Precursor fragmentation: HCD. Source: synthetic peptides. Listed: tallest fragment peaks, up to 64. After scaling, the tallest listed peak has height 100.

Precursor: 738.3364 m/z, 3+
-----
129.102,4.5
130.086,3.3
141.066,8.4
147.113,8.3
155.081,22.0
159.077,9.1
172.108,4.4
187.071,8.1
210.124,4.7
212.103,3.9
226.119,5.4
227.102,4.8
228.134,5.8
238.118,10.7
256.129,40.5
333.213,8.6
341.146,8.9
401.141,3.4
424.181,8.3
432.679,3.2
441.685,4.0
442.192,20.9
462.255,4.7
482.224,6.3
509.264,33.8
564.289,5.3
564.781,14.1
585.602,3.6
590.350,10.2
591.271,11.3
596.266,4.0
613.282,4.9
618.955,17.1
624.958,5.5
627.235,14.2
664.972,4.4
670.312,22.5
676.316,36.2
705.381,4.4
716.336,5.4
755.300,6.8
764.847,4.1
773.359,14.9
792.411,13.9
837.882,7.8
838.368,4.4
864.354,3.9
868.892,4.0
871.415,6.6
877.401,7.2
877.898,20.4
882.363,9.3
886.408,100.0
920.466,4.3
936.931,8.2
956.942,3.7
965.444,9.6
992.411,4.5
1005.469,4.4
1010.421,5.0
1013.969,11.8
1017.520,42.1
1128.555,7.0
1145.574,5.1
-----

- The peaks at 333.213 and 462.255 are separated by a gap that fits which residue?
  The observed gap, 129.042, agrees with the residue mass of glutamate (E), 129.043.

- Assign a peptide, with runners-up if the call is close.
  ADPGTPENGNDQPQSDKESVK
Match confidence: very strong

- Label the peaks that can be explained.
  {"129.102": "y1-H2O", "130.086": "y1-NH3", "147.113": "y1", "155.081": "PG internal", "159.077": "a2", "187.071": "b2", "226.119": "QP internal", "227.102": "PE internal", "256.129": "a3", "333.213": "y3", "341.146": "b4", "401.141": "NGND internal", "424.181": "b5-H2O", "442.192": "b5", "462.255": "y4", "482.224": "PGTPE internal", "509.264": "y9^2+", "564.289": "y10-H2O^2+", "564.781": "y10-NH3^2+", "590.350": "y5", "596.266": "PGTPEN internal", "627.235": "PENGND internal", "676.316": "y19^3+", "705.381": "y6", "716.336": "y13^2+", "764.847": "y14-NH3^2+", "773.359": "y14^2+", "792.411": "y7", "837.882": "y15^2+", "877.401": "y16-H2O^2+", "877.898": "y16-NH3^2+", "886.408": "y16^2+", "920.466": "y8", "936.931": "y17^2+", "965.444": "y18^2+", "1013.969": "y19^2+", "1017.520": "y9", "1128.555": "y10-NH3", "1145.574": "y10"}